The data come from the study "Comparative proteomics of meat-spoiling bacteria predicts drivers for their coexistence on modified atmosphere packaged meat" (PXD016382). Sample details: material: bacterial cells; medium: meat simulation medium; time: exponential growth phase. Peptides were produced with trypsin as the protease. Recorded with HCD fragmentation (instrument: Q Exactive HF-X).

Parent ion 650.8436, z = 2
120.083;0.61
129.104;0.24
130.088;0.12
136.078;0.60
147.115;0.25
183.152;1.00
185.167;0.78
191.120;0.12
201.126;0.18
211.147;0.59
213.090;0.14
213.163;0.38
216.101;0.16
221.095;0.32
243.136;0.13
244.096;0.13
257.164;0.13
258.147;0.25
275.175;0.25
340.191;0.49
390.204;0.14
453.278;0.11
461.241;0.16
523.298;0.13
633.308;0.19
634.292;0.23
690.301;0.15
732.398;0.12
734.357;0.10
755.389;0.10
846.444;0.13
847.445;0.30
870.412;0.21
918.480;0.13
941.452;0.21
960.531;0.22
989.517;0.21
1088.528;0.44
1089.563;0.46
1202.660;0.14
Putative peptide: LVFADTMFQTK
Certainty: likely
Alternatives: LVFADTMFTQK, long shot
Explained peaks (top candidate): 120.083 [imm. F], 129.104 [y(1)-H2O], 130.088 [y(1)-NH3], 147.115 [y(1)], 185.167 [a(2)], 213.163 [b(2)], 523.298 [y(4)], 755.389 [y(6)], 870.412 [y(7)], 941.452 [y(8)], 1088.528 [y(9)]